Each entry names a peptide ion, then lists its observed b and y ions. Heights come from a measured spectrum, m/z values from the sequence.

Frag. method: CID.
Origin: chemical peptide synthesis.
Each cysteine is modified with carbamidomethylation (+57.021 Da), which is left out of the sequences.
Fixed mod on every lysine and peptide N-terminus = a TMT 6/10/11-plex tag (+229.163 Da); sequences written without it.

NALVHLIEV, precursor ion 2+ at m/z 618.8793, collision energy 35
[360.213, 1.0] [y3]; [382.734, 43.0] [b5^2]; [439.276, 84.0] [b6^2];
[473.297, 1.0] [y4]; [495.819, 57.0] [b7^2]; [528.334, 4.0] [b3];
[560.340, 100.0] [b8^2]; [627.403, 12.0] [b4]; [764.462, 8.0] [b5];
[877.546, 7.0] [b6]; [990.630, 2.0] [b7]

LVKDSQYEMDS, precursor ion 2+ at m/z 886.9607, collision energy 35
[343.254, 3.0] [b1]; [442.323, 2.0] [b2]; [501.323, 2.0] [b5^2];
[565.353, 10.0] [b6^2]; [644.223, 1.0] [y5]; [646.884, 13.0] [b7^2];
[711.406, 45.0] [b8^2]; [776.926, 20.0] [b9^2]; [799.581, 3.0] [b3];
[834.439, 100.0] [b10^2]; [859.314, 7.0] [y7]; [914.608, 12.0] [b4];
[1001.640, 1.0] [b5]; [1129.698, 2.0] [b6]; [1292.761, 1.0] [b7];
[1331.599, 2.0] [y9]; [1430.667, 2.0] [y10]

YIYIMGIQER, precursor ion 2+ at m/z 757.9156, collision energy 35
[301.666, 6.2] [y5^2]; [393.234, 75.4] [b1]; [432.220, 4.6] [y3];
[505.260, 7.7] [y8^2]; [506.318, 56.9] [b2]; [545.304, 10.8] [y4];
[602.326, 81.5] [y5]; [669.381, 56.9] [b3]; [733.366, 49.2] [y6];
[782.465, 58.4] [b4]; [846.450, 38.5] [y7]; [913.505, 63.1] [b5];
[970.527, 43.1] [b6]; [1009.514, 100.0] [y8]; [1083.611, 30.8] [b7];
[1122.598, 72.3] [y9]; [1211.670, 16.9] [b8]; [1340.712, 33.8] [b9]

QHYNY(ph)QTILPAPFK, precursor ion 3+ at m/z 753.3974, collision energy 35
[310.702, 10.0] [y3^2]; [376.276, 15.0] [y1]; [394.747, 16.0] [y5^2];
[451.289, 7.0] [y6^2]; [495.288, 1.0] [b2]; [508.215, 1.0] [b5^2];
[523.344, 5.0] [y2]; [558.355, 2.0] [y8^2]; [572.245, 6.0] [b6^2];
[620.397, 34.0] [y3]; [622.769, 14.0] [b7^2]; [658.351, 3.0] [b3];
[679.311, 32.0] [b8^2]; [691.434, 5.0] [y4]; [735.853, 65.0] [b9^2];
[743.899, 5.0] [y10^2]; [784.379, 6.0] [b10^2]; [788.487, 100.0] [y5];
[819.898, 32.0] [b11^2]; [868.424, 1.0] [b12^2]; [901.571, 14.0] [y6];
[941.958, 4.0] [b13^2]; [950.982, 2.0] [y13^2]; [1014.655, 2.0] [y7];
[1015.424, 2.0] [b5]; [1357.614, 4.0] [b8]; [1470.698, 9.0] [b9]

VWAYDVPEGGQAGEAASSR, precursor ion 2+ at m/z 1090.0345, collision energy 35
[329.239, 5.0] [b1]; [491.257, 7.0] [y5]; [515.318, 11.0] [b2];
[586.355, 15.0] [b3]; [677.321, 3.0] [y7]; [715.829, 2.0] [y15^2];
[748.358, 3.0] [y8]; [749.418, 10.0] [b4]; [864.445, 100.0] [b5];
[876.417, 2.0] [y9]; [933.438, 2.0] [y10]; [963.514, 45.0] [b6];
[990.460, 19.0] [y11]; [1060.567, 2.0] [b7]; [1119.503, 3.0] [y12];
[1189.609, 7.0] [b8]; [1216.555, 74.0] [y13]; [1315.624, 62.0] [y14];
[1430.651, 12.0] [y15]; [1431.711, 7.0] [b11]; [1502.748, 1.0] [b12];
[1593.714, 10.0] [y16]; [1664.751, 8.0] [y17]; [1688.812, 4.0] [b14];
[1830.886, 1.0] [b16]; [1850.830, 12.0] [y18]

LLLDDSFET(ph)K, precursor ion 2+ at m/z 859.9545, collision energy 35
[343.254, 26.0] [b1]; [376.276, 65.0] [y1]; [456.338, 35.0] [b2];
[460.720, 4.0] [y5^2]; [518.234, 1.0] [y6^2]; [557.290, 18.0] [y2];
[569.422, 26.0] [b3]; [575.747, 9.0] [y7^2]; [632.289, 6.0] [y8^2];
[684.449, 66.0] [b4]; [686.332, 11.0] [y3]; [688.831, 5.0] [y9^2];
[799.476, 100.0] [b5]; [833.401, 18.0] [y4]; [886.508, 9.0] [b6];
[920.433, 36.0] [y5]; [1033.577, 9.0] [b7]; [1035.460, 27.0] [y6];
[1150.487, 9.0] [y7]; [1162.619, 19.0] [b8]; [1263.571, 8.0] [y8];
[1343.633, 7.0] [b9]; [1376.655, 9.0] [y9]

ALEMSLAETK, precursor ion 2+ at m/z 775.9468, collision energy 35
[301.207, 36.0] [b1]; [376.276, 27.0] [y1]; [414.291, 35.0] [b2];
[477.323, 72.0] [y2]; [543.334, 100.0] [b3]; [606.366, 47.0] [y3];
[674.374, 53.0] [b4]; [677.403, 84.0] [y4]; [761.406, 44.0] [b5];
[790.487, 35.0] [y5]; [874.491, 47.0] [b6]; [877.519, 69.0] [y6];
[945.528, 49.0] [b7]; [1008.560, 81.0] [y7]; [1074.570, 64.0] [b8];
[1137.602, 44.0] [y8]; [1175.618, 16.0] [b9]; [1250.686, 40.0] [y9]

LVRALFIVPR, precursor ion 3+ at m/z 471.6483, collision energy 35
[175.119, 25.9] [y1]; [242.666, 3.7] [y4^2]; [272.172, 22.2] [y2];
[299.716, 62.9] [b3^2]; [316.200, 3.7] [y5^2]; [335.234, 13.0] [b4^2];
[343.254, 22.2] [b1]; [371.240, 44.4] [y3]; [391.776, 16.7] [b5^2];
[408.261, 3.7] [y7^2]; [442.323, 33.3] [b2]; [465.310, 44.4] [b6^2];
[484.324, 68.5] [y4]; [486.311, 3.7] [y8^2]; [521.852, 77.8] [b7^2];
[535.845, 16.7] [y9^2]; [571.387, 100.0] [b8^2]; [598.424, 3.7] [b3];
[619.913, 20.4] [b9^2]; [631.393, 85.2] [y5]; [744.477, 22.2] [y6];
[815.514, 27.8] [y7]; [929.613, 5.6] [b6]; [1042.698, 9.3] [b7];
[1141.766, 3.7] [b8]

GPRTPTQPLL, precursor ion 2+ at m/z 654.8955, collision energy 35
[245.186, 4.0] [y2]; [287.192, 4.0] [b1]; [342.239, 19.0] [y3];
[384.244, 1.0] [b2]; [420.250, 4.0] [b6^2]; [470.297, 10.0] [y4];
[484.280, 43.0] [b7^2]; [511.803, 3.0] [y9^2]; [532.806, 41.0] [b8^2];
[540.346, 8.0] [b3]; [571.345, 2.0] [y5]; [589.348, 100.0] [b9^2];
[641.393, 5.0] [b4]; [668.398, 2.0] [y6]; [769.445, 2.0] [y7];
[839.494, 6.0] [b6]; [967.552, 63.0] [b7]; [1022.599, 8.0] [y9];
[1177.689, 1.0] [b9]

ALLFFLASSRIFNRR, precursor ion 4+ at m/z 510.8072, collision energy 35
[175.119, 6.0] [y1]; [301.207, 2.0] [b1]; [369.544, 3.0] [y9^3];
[407.239, 27.0] [y10^3]; [414.291, 9.0] [b2]; [431.262, 2.0] [y6^2];
[445.263, 2.0] [y3]; [456.262, 32.0] [y11^3]; [474.778, 7.0] [y7^2];
[505.284, 1.0] [y12^3]; [518.294, 10.0] [y8^2]; [527.375, 29.0] [b3];
[553.812, 100.0] [y9^2]; [580.674, 4.0] [y14^3]; [592.331, 2.0] [y4];
[610.355, 70.0] [y10^2]; [622.703, 4.0] [b14^3]; [668.403, 2.0] [b10^2];
[674.444, 52.0] [b4]; [683.889, 38.0] [y11^2]; [705.415, 2.0] [y5];
[757.423, 6.0] [y12^2]; [821.512, 29.0] [b5]; [861.517, 1.0] [y6];
[933.551, 2.0] [b14^2]; [934.596, 2.0] [b6]

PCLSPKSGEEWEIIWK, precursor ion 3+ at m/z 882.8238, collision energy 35
[376.276, 22.0] [y1]; [459.287, 4.0] [y5^2]; [487.254, 6.0] [b2];
[552.326, 1.0] [y6^2]; [562.355, 43.0] [y2]; [571.344, 13.0] [b6^2];
[600.338, 10.0] [b3]; [614.860, 6.0] [b7^2]; [643.371, 6.0] [b8^2];
[675.439, 32.0] [y3]; [687.370, 14.0] [b4]; [707.892, 33.0] [b9^2];
[709.880, 1.0] [y9^2]; [753.396, 1.0] [y10^2]; [772.413, 52.0] [b10^2];
[784.422, 2.0] [b5]; [788.523, 26.0] [y4]; [865.453, 26.0] [b11^2];
[917.566, 14.0] [y5]; [929.974, 100.0] [b12^2]; [932.024, 4.0] [y11^2];
[980.551, 24.0] [y12^2]; [986.516, 68.0] [b13^2]; [1024.067, 20.0] [y13^2];
[1043.058, 50.0] [b14^2]; [1080.609, 7.0] [y14^2]; [1103.645, 18.0] [y6];
[1136.098, 6.0] [b15^2]; [1141.680, 2.0] [b6]; [1160.624, 6.0] [y15^2];
[1228.712, 2.0] [b7]; [1232.688, 7.0] [y7]; [1285.734, 1.0] [b8];
[1361.730, 1.0] [y8]; [1418.752, 3.0] [y9]; [1505.784, 3.0] [y10];
[1543.819, 2.0] [b10]